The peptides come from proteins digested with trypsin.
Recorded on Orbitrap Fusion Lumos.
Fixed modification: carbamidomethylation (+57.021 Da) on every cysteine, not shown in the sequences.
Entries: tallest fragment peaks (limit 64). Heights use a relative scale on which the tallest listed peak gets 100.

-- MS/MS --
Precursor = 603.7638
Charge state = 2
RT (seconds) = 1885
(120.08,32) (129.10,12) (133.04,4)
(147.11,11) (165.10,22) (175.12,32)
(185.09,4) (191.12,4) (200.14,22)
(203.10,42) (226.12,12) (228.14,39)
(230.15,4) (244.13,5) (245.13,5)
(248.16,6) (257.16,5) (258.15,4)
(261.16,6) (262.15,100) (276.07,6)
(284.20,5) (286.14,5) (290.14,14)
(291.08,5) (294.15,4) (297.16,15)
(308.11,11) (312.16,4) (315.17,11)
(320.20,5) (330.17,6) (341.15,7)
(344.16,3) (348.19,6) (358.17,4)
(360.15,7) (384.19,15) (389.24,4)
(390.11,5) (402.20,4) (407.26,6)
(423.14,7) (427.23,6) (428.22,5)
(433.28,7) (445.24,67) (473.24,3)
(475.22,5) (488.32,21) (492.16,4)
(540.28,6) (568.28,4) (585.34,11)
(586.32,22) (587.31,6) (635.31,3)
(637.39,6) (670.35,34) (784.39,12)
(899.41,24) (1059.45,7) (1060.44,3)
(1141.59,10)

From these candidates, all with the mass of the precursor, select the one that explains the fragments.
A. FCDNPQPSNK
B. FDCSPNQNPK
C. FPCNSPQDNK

(A)
Per candidate, the matched b and y ions number 10 for A, 4 for B and 4 for C.

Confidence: secure
Ion assignments: imm. F 120.08, y1-H2O 129.10, imm. C(cam) 133.04, y1 147.11, y2-NH3 244.13, y2 261.16, b2 308.11, y3 348.19, y7-NH3 2+ 384.19, int(CDN) 390.11, b3 423.14, y4-H2O 427.23, y4-NH3 428.22, y4 445.24, y6 670.35, y7 784.39, y8 899.41, y9 1059.45